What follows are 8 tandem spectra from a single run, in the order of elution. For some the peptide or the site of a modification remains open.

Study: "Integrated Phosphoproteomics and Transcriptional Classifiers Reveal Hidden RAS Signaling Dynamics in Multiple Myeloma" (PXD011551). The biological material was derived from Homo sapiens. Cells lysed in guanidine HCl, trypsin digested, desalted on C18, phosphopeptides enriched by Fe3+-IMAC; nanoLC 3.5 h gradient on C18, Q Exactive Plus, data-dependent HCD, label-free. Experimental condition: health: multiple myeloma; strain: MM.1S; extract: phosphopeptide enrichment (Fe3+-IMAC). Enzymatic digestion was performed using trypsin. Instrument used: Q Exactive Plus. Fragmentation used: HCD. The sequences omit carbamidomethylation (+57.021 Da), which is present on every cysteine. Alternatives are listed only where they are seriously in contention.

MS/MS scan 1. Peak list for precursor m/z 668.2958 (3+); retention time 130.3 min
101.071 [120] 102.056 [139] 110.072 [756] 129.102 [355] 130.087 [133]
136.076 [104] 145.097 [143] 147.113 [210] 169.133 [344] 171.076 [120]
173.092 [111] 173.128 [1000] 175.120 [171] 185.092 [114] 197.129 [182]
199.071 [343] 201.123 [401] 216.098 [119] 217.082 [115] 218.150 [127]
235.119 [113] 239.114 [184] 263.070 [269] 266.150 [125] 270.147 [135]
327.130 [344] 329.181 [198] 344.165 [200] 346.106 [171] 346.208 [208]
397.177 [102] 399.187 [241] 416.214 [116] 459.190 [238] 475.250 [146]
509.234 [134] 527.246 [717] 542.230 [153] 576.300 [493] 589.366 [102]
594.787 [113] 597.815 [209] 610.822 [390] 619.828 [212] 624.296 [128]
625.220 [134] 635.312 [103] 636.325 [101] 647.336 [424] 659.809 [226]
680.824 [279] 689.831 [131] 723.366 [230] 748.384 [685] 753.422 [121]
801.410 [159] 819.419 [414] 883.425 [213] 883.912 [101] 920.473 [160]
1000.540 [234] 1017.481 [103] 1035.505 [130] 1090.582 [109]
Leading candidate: SLS(ph)EQPVM(ox)DTATATEQAK
ID confidence: very likely
Other possibilities: S(ph)LSEQPVM(ox)DTATATEQAK [long shot]
Precursor error: +2.7 ppm
Backbone bonds with an ion: 12 of 17
Measured neutral mass: 2001.866 Da
Stretches of unproven order: S1-L2, S3-Q5, P6-M8
Peak labels (top candidate): 101.071 = imm. Q; 102.056 = imm. E; 129.102 = y1-H2O; 130.087 = y1-NH3; 145.097 = internal-TA-CO; 147.113 = y1; 169.133 = internal-PV-CO; 173.092 = internal-TA; 173.128 = a2; 197.129 = internal-PV; 199.071 = internal-DT-H2O; 201.123 = b2; 217.082 = internal-DT; 218.150 = y2; 263.070 = internal-M(ox)D; 270.147 = b3-H3PO4; 329.181 = y3-NH3; 344.165 = internal-PVM(ox); 346.208 = y3; 399.187 = b4-H3PO4; 459.190 = internal-PVM(ox)D; 475.250 = y4; 527.246 = b5-H3PO4; 576.300 = y5; 624.296 = b6-H3PO4; 625.220 = b5; 647.336 = y6; 680.824 = y13-H2O(2+); 689.831 = y13(2+); 723.366 = b7-H3PO4; 748.384 = y7; 801.410 = y8-H2O; 819.419 = y8; 920.473 = y9; 1017.481 = y10-H2O; 1035.505 = y10

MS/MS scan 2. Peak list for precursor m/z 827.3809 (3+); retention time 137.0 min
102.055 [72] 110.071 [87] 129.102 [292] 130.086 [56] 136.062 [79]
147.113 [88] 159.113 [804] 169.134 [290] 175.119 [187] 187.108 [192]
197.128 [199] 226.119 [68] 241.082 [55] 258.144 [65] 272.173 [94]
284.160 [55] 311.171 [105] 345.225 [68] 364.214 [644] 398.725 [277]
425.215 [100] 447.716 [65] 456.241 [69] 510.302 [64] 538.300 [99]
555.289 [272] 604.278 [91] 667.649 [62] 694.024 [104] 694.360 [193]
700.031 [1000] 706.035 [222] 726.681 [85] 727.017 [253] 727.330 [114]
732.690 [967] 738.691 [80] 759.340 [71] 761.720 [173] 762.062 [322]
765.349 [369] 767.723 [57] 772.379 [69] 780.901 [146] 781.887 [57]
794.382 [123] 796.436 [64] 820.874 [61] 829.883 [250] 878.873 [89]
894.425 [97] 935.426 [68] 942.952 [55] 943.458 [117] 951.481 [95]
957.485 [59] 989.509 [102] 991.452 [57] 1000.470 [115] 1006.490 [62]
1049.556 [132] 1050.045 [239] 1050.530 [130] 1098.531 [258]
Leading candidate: SVPVNNLPERS(ph)PTDS(ph)PREGLR
ID confidence: near certain
Other possibilities: none close
Precursor error: -2.0 ppm
Backbone bonds with an ion: 8 of 20
Measured neutral mass: 2479.121 Da
Stretches of unproven order: S1-V2, V4-L7, P8-S11, P12-D14, P16-E18, G19-L20
Peak labels: 102.055 = imm. E; 159.113 = a2; 175.119 = y1; 187.108 = b2; 284.160 = b3; 311.171 = internal-PVN; 345.225 = y3; 364.214 = y6(2+); 398.725 = y7-H3PO4(2+); 425.215 = internal-PVNN; 447.716 = y7(2+); 456.241 = y8-H3PO4(2+); 538.300 = internal-PVNNL; 555.289 = y10-H3PO4(2+); 604.278 = y10(2+); 765.349 = y19(3+); 796.436 = y7-H3PO4; 829.883 = y14-H3PO4(2+); 878.873 = y14(2+); 894.425 = y7; 943.458 = y16-H3PO4(2+); 1000.470 = y17-H3PO4(2+); 1098.531 = y19-H3PO4(2+)

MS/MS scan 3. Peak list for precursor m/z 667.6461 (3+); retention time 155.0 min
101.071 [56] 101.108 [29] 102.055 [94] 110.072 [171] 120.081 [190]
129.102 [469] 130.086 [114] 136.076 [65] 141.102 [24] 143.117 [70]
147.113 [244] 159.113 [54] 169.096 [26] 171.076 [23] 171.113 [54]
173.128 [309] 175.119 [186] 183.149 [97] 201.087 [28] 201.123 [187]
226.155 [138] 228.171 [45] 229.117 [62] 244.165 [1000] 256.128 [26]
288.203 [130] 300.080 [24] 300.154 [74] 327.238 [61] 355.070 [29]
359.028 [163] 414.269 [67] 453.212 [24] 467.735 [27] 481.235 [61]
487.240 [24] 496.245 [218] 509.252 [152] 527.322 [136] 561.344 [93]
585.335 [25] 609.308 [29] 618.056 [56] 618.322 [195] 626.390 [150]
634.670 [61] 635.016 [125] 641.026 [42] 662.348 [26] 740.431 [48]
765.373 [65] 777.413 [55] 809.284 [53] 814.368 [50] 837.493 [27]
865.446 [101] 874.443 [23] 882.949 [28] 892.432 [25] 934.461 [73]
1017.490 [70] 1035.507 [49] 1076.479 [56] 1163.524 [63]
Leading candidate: KVVEAVNSDS(ph)DSEFGIPK
ID confidence: very likely
Other possibilities: KVVEAVNS(ph)DSDSEFGIPK [long shot]
Precursor error: +1.2 ppm
Backbone bonds with an ion: 11 of 17
Measured neutral mass: 1999.916 Da
Stretches of unproven order: K1-V2, E4-A5, S8-S10, S12-E13, G15-I16
Peak labels (top candidate): 101.108 = a1; 102.055 = imm. E; 120.081 = imm. F; 129.102 = y1-H2O; 130.086 = y1-NH3; 147.113 = y1; 226.155 = y2-H2O; 228.171 = b2; 244.165 = y2; 300.154 = internal-VEA; 327.238 = b3; 414.269 = y4; 481.235 = y9-H3PO4(2+); 527.322 = b5; 561.344 = y5; 626.390 = b6; 740.431 = b7; 777.413 = y7; 892.432 = y8; 1076.479 = y10-H3PO4; 1163.524 = y11-H3PO4

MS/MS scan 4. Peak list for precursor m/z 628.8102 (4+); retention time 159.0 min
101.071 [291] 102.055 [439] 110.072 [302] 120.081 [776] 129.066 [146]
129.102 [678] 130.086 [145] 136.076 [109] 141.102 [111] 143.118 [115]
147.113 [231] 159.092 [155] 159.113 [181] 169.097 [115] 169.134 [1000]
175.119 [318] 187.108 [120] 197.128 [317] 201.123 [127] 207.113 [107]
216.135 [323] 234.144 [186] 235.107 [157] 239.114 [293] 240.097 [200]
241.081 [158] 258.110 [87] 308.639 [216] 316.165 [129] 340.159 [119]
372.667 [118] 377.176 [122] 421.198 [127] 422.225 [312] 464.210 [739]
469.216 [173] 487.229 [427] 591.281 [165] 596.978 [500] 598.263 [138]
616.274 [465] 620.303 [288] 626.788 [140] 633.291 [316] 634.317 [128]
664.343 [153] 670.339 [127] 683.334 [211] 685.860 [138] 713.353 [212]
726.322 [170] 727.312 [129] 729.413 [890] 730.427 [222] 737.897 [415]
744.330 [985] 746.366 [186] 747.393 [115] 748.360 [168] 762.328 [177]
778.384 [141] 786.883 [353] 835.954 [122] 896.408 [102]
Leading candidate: HTTFEQPVFSVSKQS(ph)PPISTSK
ID confidence: near certain
Other possibilities: none close
Precursor error: +2.8 ppm
Backbone bonds with an ion: 14 of 21
Measured neutral mass: 2511.212 Da
Stretches of unproven order: H1-T2, S10-V11, S12-Q14, P16-I18, S19-T20
Peak labels: 101.071 = imm. Q; 102.055 = imm. E; 110.072 = imm. H; 120.081 = imm. F; 129.102 = y1-H2O; 130.086 = y1-NH3; 147.113 = y1; 159.092 = y3-H2O(2+); 159.113 = internal-SV-CO; 169.097 = internal-SV-H2O; 169.134 = internal-PV-CO; 187.108 = internal-SV; 197.128 = internal-PV; 201.123 = internal-IS; 207.113 = internal-FS-CO; 216.135 = y2-H2O; 234.144 = y2; 235.107 = internal-FS; 239.114 = b2; 240.097 = internal-EQ-H2O; 258.110 = internal-EQ; 308.639 = b5(2+); 340.159 = b3; 372.667 = b6(2+); 421.198 = b7(2+); 422.225 = y4; 469.216 = b4-H2O; 487.229 = b4; 598.263 = b5-H2O; 616.274 = b5; 620.303 = y11(2+); 713.353 = y13(2+); 726.322 = b6-H2O; 727.312 = b6-NH3; 729.413 = y7; 737.897 = y14-H3PO4(2+); 744.330 = b6; 786.883 = y14(2+); 835.954 = y16-H3PO4(2+); 896.408 = y8

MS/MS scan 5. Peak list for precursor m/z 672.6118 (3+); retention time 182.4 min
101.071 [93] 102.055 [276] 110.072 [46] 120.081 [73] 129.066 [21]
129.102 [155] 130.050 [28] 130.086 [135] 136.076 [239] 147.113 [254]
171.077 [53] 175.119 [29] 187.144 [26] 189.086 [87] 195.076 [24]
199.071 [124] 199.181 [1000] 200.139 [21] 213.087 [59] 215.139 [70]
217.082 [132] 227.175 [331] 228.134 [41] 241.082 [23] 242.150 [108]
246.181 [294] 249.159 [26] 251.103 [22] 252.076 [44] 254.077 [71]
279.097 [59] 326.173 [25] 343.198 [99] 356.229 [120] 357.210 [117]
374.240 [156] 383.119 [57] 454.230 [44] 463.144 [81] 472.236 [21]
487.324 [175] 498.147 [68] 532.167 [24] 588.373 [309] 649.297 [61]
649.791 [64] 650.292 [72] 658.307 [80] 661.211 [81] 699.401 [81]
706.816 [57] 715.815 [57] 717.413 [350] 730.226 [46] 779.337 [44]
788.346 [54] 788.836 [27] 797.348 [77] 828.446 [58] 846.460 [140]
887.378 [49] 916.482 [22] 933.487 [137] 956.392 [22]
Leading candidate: IIYDS(ph)DS(ph)ESEETLQVK
ID confidence: likely
Other possibilities: IIY(ph)DS(ph)DSESEETLQVK [long shot]; IIY(ph)DSDS(ph)ESEETLQVK [long shot]
Measured neutral mass: 2014.814 Da
Peak labels (top candidate): 101.071 = imm. Q; 102.055 = imm. E; 129.102 = y1-H2O; 130.086 = y1-NH3; 136.076 = imm. Y; 147.113 = y1; 187.144 = internal-TL-CO; 189.086 = internal-ES-CO; 199.071 = internal-ES-H2O; 199.181 = a2; 200.139 = internal-QV-CO; 215.139 = internal-TL; 217.082 = internal-ES; 227.175 = b2; 228.134 = internal-QV; 242.150 = internal-LQ; 246.181 = y2; 251.103 = internal-YD-CO; 279.097 = internal-YD; 343.198 = internal-TLQ; 356.229 = y3-H2O; 357.210 = y3-NH3; 374.240 = y3; 487.324 = y4; 588.373 = y5; 699.401 = y6-H2O; 717.413 = y6; 828.446 = y7-H2O; 846.460 = y7; 933.487 = y8

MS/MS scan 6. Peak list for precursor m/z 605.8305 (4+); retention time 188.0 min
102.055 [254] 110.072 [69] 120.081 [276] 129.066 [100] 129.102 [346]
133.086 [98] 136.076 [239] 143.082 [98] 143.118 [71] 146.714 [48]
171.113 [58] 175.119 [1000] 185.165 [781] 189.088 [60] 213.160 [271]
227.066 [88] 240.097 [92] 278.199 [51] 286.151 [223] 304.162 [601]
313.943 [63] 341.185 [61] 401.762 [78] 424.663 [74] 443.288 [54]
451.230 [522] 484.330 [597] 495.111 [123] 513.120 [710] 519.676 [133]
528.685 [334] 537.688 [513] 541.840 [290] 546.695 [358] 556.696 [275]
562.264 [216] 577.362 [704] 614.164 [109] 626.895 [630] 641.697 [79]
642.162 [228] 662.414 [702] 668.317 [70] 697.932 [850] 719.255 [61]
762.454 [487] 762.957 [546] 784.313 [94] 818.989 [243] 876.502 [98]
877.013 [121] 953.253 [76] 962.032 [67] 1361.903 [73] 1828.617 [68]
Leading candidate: VLS(ph)TSTDLEAAVADALKKPVRR
ID confidence: toss-up
Other possibilities: VLSTS(ph)TDLEAAVADALKKPVRR [long shot]; VLST(ph)STDLEAAVADALKKPVRR [long shot]; VLSTST(ph)DLEAAVADALKKPVRR [long shot]
Measured neutral mass: 2419.293 Da
Peak labels (top candidate): 102.055 = imm. E; 143.082 = internal-AA; 143.118 = internal-AV-CO; 171.113 = internal-AV; 175.119 = y1; 185.165 = a2; 189.088 = internal-TS; 213.160 = b2; 484.330 = y8(2+); 541.840 = y9(2+); 577.362 = y10(2+); 626.895 = y11(2+); 662.414 = y12(2+); 697.932 = y13(2+); 762.454 = y14(2+); 762.957 = y14(2+) 13C; 784.313 = b7; 818.989 = y15(2+); 876.502 = y16(2+); 962.032 = y18-NH3(2+)

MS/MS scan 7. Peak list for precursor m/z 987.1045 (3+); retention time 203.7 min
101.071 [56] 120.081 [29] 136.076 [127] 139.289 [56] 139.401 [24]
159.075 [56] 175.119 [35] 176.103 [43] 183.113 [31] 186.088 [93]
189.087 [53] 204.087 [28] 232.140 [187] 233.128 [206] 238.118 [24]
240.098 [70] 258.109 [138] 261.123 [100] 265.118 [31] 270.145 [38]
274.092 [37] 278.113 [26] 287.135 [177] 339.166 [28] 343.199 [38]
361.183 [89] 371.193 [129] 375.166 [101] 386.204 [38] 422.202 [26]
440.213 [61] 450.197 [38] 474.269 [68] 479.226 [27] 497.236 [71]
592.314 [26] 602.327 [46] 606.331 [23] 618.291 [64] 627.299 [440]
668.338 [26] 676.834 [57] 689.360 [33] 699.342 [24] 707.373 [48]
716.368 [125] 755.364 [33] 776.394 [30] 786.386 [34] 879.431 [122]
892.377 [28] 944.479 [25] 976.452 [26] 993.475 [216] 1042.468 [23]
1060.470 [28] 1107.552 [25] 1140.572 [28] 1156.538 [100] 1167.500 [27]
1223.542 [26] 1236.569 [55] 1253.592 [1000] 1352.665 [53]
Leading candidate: TSS(ph)ISGPLS(ph)PAYTGQVPYNYNQLEGR
ID confidence: toss-up
Other possibilities: TSSIS(ph)GPLS(ph)PAYTGQVPYNYNQLEGR [long shot]; TSS(ph)IS(ph)GPLSPAYTGQVPYNYNQLEGR [long shot]
Measured neutral mass: 2958.292 Da
Peak labels (top candidate): 101.071 = imm. Q; 136.076 = imm. Y; 159.075 = internal-TG; 175.119 = y1; 186.088 = internal-GQ; 189.087 = b2; 232.140 = y2; 233.128 = internal-PY-CO; 258.109 = b3-H3PO4; 261.123 = internal-PY; 265.118 = internal-YT; 278.113 = internal-YN; 287.135 = internal-TGQ; 361.183 = y3; 371.193 = b4-H3PO4; 375.166 = internal-PYN; 386.204 = internal-TGQV; 450.197 = internal-YTGQ; 474.269 = y4; 497.236 = y8(2+); 602.327 = y5; 618.291 = y10-H2O(2+); 627.299 = y10(2+); 676.834 = y11(2+); 699.342 = y6-NH3; 716.368 = y6; 879.431 = y7; 892.377 = b9-H3PO4; 976.452 = y8-NH3; 993.475 = y8; 1060.470 = b11-H3PO4; 1156.538 = y9; 1223.542 = b12-H3PO4; 1236.569 = y10-NH3; 1253.592 = y10; 1352.665 = y11

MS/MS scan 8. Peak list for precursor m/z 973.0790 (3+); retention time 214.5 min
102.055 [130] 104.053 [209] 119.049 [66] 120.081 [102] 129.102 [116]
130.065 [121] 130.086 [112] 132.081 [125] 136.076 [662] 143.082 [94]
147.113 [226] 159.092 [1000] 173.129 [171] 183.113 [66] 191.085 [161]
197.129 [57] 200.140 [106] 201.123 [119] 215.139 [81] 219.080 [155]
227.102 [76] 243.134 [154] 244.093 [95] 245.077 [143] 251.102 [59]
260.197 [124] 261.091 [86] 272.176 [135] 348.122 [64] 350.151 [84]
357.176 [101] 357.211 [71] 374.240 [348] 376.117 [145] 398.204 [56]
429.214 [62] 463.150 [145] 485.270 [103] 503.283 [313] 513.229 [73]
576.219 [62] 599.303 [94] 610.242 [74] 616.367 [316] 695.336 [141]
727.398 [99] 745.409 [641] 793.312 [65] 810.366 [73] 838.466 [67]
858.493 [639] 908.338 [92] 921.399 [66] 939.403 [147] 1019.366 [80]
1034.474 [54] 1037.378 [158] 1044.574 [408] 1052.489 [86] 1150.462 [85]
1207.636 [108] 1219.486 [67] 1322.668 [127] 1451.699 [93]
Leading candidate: SIS(ph)QDS(ph)LDELSMEDYWIELENIK
ID confidence: likely
Other possibilities: S(ph)ISQDS(ph)LDELSMEDYWIELENIK [long shot]
Measured neutral mass: 2916.215 Da
Peak labels (top candidate): 102.055 = imm. E; 104.053 = imm. M; 129.102 = y1-H2O; 130.086 = y1-NH3; 136.076 = imm. Y; 147.113 = y1; 159.092 = imm. W; 173.129 = a2; 183.113 = b2-H2O; 191.085 = internal-SM-CO; 201.123 = b2; 215.139 = internal-EL-CO; 219.080 = internal-SM; 243.134 = internal-EL; 244.093 = internal-QD; 245.077 = internal-DE; 260.197 = y2; 261.091 = internal-ME; 348.122 = internal-SME; 350.151 = internal-YW; 357.176 = internal-LEN; 357.211 = y3-NH3; 374.240 = y3; 376.117 = internal-MED; 398.204 = b4-H3PO4; 429.214 = internal-WIE; 463.150 = internal-SMED; 485.270 = y4-H2O; 503.283 = y4; 513.229 = b5-H3PO4; 616.367 = y5; 727.398 = y6-H2O; 745.409 = y6; 793.312 = b7-H3PO4; 858.493 = y7; 908.338 = b8-H3PO4; 1037.378 = b9-H3PO4; 1044.574 = y8; 1150.462 = b10-H3PO4; 1207.636 = y9; 1322.668 = y10; 1451.699 = y11